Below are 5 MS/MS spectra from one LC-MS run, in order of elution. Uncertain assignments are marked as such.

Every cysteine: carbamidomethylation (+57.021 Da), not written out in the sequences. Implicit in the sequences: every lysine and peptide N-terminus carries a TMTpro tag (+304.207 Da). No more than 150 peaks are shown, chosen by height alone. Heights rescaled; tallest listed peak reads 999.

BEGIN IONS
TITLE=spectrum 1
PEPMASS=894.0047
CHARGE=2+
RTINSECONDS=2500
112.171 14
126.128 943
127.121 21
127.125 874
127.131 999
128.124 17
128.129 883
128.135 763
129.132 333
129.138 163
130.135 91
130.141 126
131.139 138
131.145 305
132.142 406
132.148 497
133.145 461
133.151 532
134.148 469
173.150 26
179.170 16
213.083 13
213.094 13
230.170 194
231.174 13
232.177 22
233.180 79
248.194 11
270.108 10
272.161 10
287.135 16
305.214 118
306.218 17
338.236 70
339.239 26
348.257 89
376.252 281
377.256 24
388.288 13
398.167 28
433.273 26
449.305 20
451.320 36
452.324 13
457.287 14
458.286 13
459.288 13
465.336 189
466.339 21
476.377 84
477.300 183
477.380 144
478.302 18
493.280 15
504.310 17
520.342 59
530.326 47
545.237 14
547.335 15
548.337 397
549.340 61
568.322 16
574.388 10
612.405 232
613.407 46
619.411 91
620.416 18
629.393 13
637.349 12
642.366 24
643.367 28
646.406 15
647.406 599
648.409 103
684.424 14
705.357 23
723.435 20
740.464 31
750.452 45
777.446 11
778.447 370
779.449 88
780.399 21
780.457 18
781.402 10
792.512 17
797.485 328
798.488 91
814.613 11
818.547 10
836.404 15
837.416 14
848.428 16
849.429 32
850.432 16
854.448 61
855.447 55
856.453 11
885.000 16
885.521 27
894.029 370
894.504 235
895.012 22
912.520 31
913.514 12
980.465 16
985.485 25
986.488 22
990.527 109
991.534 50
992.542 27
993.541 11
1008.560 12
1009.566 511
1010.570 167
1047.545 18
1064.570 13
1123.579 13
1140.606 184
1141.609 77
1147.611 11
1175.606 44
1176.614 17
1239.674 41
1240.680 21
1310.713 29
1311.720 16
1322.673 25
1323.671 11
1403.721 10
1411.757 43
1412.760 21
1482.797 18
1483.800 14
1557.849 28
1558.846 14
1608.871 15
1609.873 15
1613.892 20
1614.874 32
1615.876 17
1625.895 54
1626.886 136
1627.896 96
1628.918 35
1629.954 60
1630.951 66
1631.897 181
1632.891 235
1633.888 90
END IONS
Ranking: no peptide assigned
Precursor neutral mass: 1785.995 Da

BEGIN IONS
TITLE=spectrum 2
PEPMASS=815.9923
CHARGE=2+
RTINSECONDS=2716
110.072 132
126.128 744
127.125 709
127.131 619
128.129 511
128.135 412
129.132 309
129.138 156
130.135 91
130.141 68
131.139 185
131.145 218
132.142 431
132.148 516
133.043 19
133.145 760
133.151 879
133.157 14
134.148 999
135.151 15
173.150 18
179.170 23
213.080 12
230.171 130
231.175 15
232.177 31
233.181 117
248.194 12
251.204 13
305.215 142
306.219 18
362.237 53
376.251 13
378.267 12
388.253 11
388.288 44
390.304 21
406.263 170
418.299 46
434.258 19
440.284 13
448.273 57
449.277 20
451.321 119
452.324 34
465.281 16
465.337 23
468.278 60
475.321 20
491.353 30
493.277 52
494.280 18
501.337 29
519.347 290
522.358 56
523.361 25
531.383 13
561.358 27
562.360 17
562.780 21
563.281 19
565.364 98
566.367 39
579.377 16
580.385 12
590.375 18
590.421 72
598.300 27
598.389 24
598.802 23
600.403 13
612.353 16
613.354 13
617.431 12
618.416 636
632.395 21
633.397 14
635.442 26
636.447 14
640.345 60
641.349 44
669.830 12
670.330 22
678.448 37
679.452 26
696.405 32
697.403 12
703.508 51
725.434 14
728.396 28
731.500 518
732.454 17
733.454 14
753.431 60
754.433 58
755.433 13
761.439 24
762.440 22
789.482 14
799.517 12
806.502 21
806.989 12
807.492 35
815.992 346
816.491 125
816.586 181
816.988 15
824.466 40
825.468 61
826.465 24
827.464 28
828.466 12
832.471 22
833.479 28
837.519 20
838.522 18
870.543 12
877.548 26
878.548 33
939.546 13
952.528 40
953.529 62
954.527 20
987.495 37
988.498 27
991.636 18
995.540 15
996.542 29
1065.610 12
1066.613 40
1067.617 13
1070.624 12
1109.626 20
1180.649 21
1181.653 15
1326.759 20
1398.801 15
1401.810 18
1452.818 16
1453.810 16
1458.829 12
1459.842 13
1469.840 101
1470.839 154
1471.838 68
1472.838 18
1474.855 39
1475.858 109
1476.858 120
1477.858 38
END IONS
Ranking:
1. GMFLAQINK as its M+1 isotope, probability 0.90
PTMs: only the fixed ones
Precursor neutral mass: 1629.970 Da (M+1 peak)
Stretches of unproven order: none
Peak labels:
- 126.128: tag reporter
- 127.125: tag reporter
- 127.131: tag reporter
- 128.129: tag reporter
- 128.135: tag reporter
- 129.132: tag reporter
- 129.138: tag reporter
- 130.135: tag reporter
- 130.141: tag reporter
- 131.139: tag reporter
- 131.145: tag reporter
- 132.142: tag reporter
- 132.148: tag reporter
- 133.145: tag reporter
- 133.151: tag reporter
- 133.157: tag reporter
- 134.148: tag reporter
- 135.151: tag reporter
- 305.215: intact tag
- 306.219: intact tag isotope
- 362.237: b1
- 451.321: y1
- 452.324: y1 isotope
- 465.281: a2
- 493.277: b2
- 494.280: b2 isotope
- 565.364: y2
- 566.367: y2 isotope
- 612.353: a3
- 613.354: a3 isotope
- 640.345: b3
- 641.349: b3 isotope
- 678.448: y3
- 679.452: y3 isotope
- 725.434: a4
- 753.431: b4
- 754.433: b4 isotope
- 755.433: b4 2nd isotope
- 789.482: y4-NH3
- 806.502: y4
- 824.466: b5
- 825.468: b5 isotope
- 826.465: b5 2nd isotope
- 877.548: y5
- 878.548: y5 isotope
- 952.528: b6
- 953.529: b6 isotope
- 954.527: b6 2nd isotope
- 1065.610: b7
- 1066.613: b7 isotope
- 1067.617: b7 2nd isotope

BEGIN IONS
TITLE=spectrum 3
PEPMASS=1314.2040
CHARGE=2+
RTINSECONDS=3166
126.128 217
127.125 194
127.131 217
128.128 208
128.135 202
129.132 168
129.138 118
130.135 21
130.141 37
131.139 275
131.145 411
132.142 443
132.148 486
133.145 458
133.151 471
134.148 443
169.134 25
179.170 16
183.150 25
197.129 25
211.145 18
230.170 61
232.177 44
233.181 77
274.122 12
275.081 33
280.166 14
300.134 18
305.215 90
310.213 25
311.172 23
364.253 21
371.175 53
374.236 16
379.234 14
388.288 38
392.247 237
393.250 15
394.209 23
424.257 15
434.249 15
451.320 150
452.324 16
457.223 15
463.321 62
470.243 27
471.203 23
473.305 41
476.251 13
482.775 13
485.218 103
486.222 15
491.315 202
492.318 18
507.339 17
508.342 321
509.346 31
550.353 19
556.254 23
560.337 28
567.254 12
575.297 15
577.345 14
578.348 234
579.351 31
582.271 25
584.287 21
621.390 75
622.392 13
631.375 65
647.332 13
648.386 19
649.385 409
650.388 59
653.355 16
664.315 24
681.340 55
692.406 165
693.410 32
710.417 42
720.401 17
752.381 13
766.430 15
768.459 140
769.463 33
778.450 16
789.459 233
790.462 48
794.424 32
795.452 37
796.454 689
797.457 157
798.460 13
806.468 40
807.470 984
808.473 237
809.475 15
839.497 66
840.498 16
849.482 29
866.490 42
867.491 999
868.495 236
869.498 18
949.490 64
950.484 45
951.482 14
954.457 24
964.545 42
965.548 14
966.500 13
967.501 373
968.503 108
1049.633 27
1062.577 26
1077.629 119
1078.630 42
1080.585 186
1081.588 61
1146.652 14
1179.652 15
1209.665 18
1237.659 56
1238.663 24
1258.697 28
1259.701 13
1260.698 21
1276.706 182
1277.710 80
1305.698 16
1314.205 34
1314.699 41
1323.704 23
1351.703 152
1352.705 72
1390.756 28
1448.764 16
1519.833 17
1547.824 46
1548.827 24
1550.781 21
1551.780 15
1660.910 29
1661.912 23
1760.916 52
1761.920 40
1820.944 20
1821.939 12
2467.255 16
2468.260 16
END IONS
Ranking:
1. SVSAFAPICNPVLCPW[Oxidation]GK, probability 0.90
PTMs: oxidation on W16
Precursor neutral mass: 2626.393 Da
Stretches of unproven order: none
Peak labels:
- 126.128: tag reporter
- 127.125: tag reporter
- 127.131: tag reporter
- 128.128: tag reporter
- 128.135: tag reporter
- 129.132: tag reporter
- 129.138: tag reporter
- 130.135: tag reporter
- 130.141: tag reporter
- 131.139: tag reporter
- 131.145: tag reporter
- 132.142: tag reporter
- 132.148: tag reporter
- 133.145: tag reporter
- 133.151: tag reporter
- 134.148: tag reporter
- 169.134: int PV-CO
- 183.150: int PI-CO
- 197.129: int PV
- 211.145: int PI
- 274.122: int IC
- 275.081: int CN
- 300.134: int PW[Oxidation]
- 305.215: intact tag
- 310.213: int PVL
- 311.172: int NPV
- 364.253: a1
- 371.175: int PIC
- 392.247: b1
- 393.250: b1 isotope
- 424.257: int NPVL
- 451.320: y1
- 452.324: y1 isotope
- 463.321: a2
- 470.243: int PVLC
- 471.203: int CNPV
- 473.305: b2-H2O
- 485.218: int PICN
- 486.222: int PICN isotope
- 491.315: b2
- 492.318: b2 isotope
- 508.342: y2
- 509.346: y2 isotope
- 550.353: a3
- 560.337: b3-H2O
- 578.348: b3
- 579.351: b3 isotope
- 582.271: int PICNP
- 621.390: a4
- 622.392: a4 isotope
- 631.375: b4-H2O
- 649.385: b4
- 650.388: b4 isotope
- 681.340: int PICNPV
- 692.406: y3-H2O
- 693.410: y3-H2O isotope
- 710.417: y3
- 768.459: a5
- 769.463: a5 isotope
- 778.450: b5-H2O
- 789.459: y4-H2O
- 790.462: y4-H2O isotope
- 796.454: b5
- 797.457: b5 isotope
- 798.460: b5 2nd isotope
- 807.470: y4
- 808.473: y4 isotope
- 809.475: y4 2nd isotope
- 839.497: a6
- 840.498: a6 isotope
- 849.482: b6-H2O
- 867.491: b6
- 868.495: b6 isotope
- 869.498: b6 2nd isotope
- 964.545: b7
- 965.548: b7 isotope
- 967.501: y5
- 968.503: y5 isotope
- 1049.633: a8
- 1077.629: b8
- 1078.630: b8 isotope
- 1080.585: y6
- 1081.588: y6 isotope
- 1179.652: y7
- 1209.665: a9
- 1237.659: b9
- 1238.663: b9 isotope
- 1276.706: y8
- 1277.710: y8 isotope
- 1305.698: precursor-NH3++
- 1314.205: precursor++
- 1314.699: precursor++ isotope
- 1323.704: a10
- 1351.703: b10
- 1352.705: b10 isotope
- 1390.756: y9
- 1448.764: b11
- 1519.833: a12
- 1547.824: b12
- 1548.827: b12 isotope
- 1550.781: y10
- 1551.780: y10 isotope
- 1660.910: b13
- 1661.912: b13 isotope
- 1760.916: y12
- 1761.920: y12 isotope
- 1820.944: b14
- 1821.939: b14 isotope

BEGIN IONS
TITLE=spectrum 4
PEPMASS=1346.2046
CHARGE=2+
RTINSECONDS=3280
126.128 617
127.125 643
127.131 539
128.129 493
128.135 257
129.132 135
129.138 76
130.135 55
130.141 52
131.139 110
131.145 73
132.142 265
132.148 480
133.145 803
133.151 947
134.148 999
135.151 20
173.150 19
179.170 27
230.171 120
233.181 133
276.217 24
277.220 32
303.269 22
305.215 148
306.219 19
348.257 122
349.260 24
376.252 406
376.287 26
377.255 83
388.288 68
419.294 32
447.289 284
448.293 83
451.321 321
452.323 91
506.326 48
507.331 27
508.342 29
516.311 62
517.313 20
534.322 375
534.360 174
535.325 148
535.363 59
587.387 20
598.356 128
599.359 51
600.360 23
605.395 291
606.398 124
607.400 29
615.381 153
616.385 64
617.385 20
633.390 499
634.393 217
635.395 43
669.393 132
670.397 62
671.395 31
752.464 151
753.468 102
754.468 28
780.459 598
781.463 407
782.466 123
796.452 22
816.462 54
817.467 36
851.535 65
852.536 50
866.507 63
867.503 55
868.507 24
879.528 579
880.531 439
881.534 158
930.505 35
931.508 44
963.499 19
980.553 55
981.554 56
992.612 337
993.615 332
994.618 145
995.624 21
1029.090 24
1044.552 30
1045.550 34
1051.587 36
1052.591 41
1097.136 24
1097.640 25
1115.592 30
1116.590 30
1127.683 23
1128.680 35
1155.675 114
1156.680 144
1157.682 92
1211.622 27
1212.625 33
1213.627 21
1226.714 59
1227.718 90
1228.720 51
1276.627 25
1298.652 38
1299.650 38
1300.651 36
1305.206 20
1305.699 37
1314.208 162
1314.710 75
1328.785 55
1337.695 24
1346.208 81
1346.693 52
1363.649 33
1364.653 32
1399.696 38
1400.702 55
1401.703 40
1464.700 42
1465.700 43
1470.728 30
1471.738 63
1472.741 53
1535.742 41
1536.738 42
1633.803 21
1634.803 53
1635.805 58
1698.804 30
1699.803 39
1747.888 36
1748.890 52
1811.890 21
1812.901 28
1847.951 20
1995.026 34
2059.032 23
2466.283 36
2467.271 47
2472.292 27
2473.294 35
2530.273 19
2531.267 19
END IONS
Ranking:
1. AASVFVLYATSCANNFAM[Oxidation]K as its M+2 isotope, probability 0.99
PTMs: oxidation on M18
Precursor neutral mass: 2690.395 Da (M+2 peak)
Stretches of unproven order: T10-C12
Peak labels:
- 126.128: tag reporter
- 127.125: tag reporter
- 127.131: tag reporter
- 128.129: tag reporter
- 128.135: tag reporter
- 129.132: tag reporter
- 129.138: tag reporter
- 130.135: tag reporter
- 130.141: tag reporter
- 131.139: tag reporter
- 131.145: tag reporter
- 132.142: tag reporter
- 132.148: tag reporter
- 133.145: tag reporter
- 133.151: tag reporter
- 134.148: tag reporter
- 135.151: tag reporter
- 305.215: intact tag
- 306.219: intact tag isotope
- 348.257: a1
- 349.260: a1 isotope
- 376.252: b1
- 377.255: b1 isotope
- 419.294: a2
- 447.289: b2
- 448.293: b2 isotope
- 451.321: y1
- 452.323: y1 isotope
- 506.326: a3
- 507.331: a3 isotope
- 516.311: b3-H2O
- 517.313: b3-H2O isotope
- 534.322: b3
- 534.360: y2-CH4SO
- 535.325: b3 isotope
- 535.363: y2-CH4SO isotope
- 598.356: y2
- 599.359: y2 isotope
- 600.360: y2 2nd isotope
- 605.395: a4
- 606.398: a4 isotope
- 607.400: a4 2nd isotope
- 615.381: b4-H2O
- 616.385: b4-H2O isotope
- 617.385: b4-H2O 2nd isotope
- 633.390: b4
- 634.393: b4 isotope
- 635.395: b4 2nd isotope
- 669.393: y3
- 670.397: y3 isotope
- 671.395: y3 2nd isotope
- 752.464: a5
- 753.468: a5 isotope
- 754.468: a5 2nd isotope
- 780.459: b5
- 781.463: b5 isotope
- 782.466: b5 2nd isotope
- 816.462: y4
- 817.467: y4 isotope
- 851.535: a6
- 852.536: a6 isotope
- 866.507: y5-CH4SO
- 867.503: y5-CH4SO isotope
- 868.507: y5-CH4SO 2nd isotope
- 879.528: b6
- 880.531: b6 isotope
- 881.534: b6 2nd isotope
- 930.505: y5
- 931.508: y5 isotope
- 980.553: y6-CH4SO
- 981.554: y6-CH4SO isotope
- 992.612: b7
- 993.615: b7 isotope
- 994.618: b7 2nd isotope
- 995.624: b7 3rd isotope
- 1044.552: y6
- 1045.550: y6 isotope
- 1051.587: y7-CH4SO
- 1052.591: y7-CH4SO isotope
- 1115.592: y7
- 1116.590: y7 isotope
- 1127.683: a8
- 1128.680: a8 isotope
- 1155.675: b8
- 1156.680: b8 isotope
- 1157.682: b8 2nd isotope
- 1211.622: y8-CH4SO
- 1212.625: y8-CH4SO isotope
- 1213.627: y8-CH4SO 2nd isotope
- 1226.714: b9
- 1227.718: b9 isotope
- 1228.720: b9 2nd isotope
- 1298.652: y9-CH4SO
- 1299.650: y9-CH4SO isotope
- 1300.651: y9-CH4SO 2nd isotope
- 1399.696: y10-CH4SO
- 1400.702: y10-CH4SO isotope
- 1401.703: y10-CH4SO 2nd isotope
- 1470.728: y11-CH4SO
- 1471.738: y11-CH4SO isotope
- 1472.741: y11-CH4SO 2nd isotope
- 1633.803: y12-CH4SO
- 1634.803: y12-CH4SO isotope
- 1635.805: y12-CH4SO 2nd isotope

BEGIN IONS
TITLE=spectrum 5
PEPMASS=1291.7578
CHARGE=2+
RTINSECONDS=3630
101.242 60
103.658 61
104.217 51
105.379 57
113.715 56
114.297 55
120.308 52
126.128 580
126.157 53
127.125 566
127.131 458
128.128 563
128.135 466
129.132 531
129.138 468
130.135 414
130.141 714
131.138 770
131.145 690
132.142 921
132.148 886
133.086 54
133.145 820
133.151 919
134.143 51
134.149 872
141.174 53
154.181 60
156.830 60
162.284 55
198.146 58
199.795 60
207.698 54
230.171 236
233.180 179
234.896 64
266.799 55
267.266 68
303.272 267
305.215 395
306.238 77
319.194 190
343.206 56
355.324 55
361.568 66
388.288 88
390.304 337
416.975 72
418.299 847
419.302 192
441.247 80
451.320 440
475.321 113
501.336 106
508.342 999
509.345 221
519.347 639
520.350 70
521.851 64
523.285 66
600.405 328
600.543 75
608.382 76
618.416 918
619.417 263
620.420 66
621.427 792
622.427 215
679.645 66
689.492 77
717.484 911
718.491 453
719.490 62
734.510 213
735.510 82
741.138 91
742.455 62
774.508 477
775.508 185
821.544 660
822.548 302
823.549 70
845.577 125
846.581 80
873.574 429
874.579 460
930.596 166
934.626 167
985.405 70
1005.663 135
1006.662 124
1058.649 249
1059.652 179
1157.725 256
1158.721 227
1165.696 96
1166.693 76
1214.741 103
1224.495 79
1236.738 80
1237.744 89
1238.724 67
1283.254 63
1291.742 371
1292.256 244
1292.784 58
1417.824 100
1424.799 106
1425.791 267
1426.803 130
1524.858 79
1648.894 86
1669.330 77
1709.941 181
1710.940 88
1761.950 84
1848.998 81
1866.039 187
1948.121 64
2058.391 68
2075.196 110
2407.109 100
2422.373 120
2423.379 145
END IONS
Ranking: no confident match
Precursor neutral mass: 2581.501 Da

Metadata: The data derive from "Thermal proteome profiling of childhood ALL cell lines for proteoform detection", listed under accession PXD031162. The specimen is from Homo sapiens. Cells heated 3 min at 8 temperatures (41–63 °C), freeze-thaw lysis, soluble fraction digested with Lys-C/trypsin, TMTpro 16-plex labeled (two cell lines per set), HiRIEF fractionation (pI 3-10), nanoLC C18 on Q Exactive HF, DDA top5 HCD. Sample details: material: cells; health: childhood B cell precursor acute lymphoblastic leukemia; extract: soluble protein after heat treatment; fraction: 56. The peptides come from proteins digested with trypsin. Instrument and fragmentation method: Q Exactive HF, HCD.